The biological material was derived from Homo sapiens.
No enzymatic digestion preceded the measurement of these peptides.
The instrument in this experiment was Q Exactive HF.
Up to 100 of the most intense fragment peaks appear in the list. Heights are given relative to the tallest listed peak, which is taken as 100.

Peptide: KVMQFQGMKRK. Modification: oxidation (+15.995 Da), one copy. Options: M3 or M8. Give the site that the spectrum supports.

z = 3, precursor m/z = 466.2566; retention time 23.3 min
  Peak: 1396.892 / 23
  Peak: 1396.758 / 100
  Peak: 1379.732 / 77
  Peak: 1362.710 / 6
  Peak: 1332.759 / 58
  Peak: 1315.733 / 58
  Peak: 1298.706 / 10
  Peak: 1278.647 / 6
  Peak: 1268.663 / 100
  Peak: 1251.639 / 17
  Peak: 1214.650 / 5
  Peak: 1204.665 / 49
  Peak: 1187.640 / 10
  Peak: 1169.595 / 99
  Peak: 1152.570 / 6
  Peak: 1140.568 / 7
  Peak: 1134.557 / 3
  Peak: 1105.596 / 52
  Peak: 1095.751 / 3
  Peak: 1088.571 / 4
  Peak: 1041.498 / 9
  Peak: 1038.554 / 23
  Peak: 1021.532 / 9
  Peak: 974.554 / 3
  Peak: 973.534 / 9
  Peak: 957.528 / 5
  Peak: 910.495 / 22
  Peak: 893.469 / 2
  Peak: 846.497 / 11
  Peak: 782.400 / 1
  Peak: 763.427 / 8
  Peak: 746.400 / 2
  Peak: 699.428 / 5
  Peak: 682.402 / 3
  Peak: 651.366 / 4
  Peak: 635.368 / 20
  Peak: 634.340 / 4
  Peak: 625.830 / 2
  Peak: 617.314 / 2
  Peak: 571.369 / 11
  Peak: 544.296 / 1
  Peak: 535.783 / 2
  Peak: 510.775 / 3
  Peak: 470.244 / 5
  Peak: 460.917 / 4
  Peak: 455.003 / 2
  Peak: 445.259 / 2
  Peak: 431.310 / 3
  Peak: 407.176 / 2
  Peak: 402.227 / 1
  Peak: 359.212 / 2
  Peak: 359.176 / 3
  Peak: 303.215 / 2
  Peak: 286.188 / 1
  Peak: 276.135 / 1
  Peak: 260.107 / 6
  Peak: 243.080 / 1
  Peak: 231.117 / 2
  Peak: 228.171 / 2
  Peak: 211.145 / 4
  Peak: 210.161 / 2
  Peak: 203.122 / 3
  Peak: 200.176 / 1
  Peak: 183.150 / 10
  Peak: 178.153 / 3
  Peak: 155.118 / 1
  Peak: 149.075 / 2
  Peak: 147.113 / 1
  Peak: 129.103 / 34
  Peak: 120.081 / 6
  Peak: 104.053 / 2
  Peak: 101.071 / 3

Assigned site M8: KVMQFQGM[+15.9949]KRK. What is seen for y5 at 635.368, y7 at 910.495 and y8 at 1038.554 fits M8 and does not fit M3.

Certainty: high, 99%
Annotated peaks: Imm-Q = 101.071, Imm-M = 104.053, Imm-F = 120.081, y1-H2O = 129.103, y1 = 147.113, a2 = 200.176, b2-H2O = 210.161, b2-NH3 = 211.145, b2 = 228.171, y2-NH3 = 286.188, y2 = 303.215, VMQ internal = 359.176, b3 = 359.212, MQF internal = 407.176, y3 = 431.310, b4-NH3 = 470.244, y5-CH4SO = 571.369, b5-NH3 = 617.314, b10++ = 625.830, b5 = 634.340, y5 = 635.368, y6-CH4SO = 699.428, y6-NH3 = 746.400, y6 = 763.427, y7-CH4SO = 846.497, y7-NH3 = 893.469, y7 = 910.495, y8-CH4SO = 974.554, y8-NH3 = 1021.532, y8 = 1038.554, y9-CH4SO = 1105.596, y9-NH3 = 1152.570, y9 = 1169.595, y10-CH4SO = 1204.665, y10-NH3 = 1251.639, y10 = 1268.663, precursor = 1396.758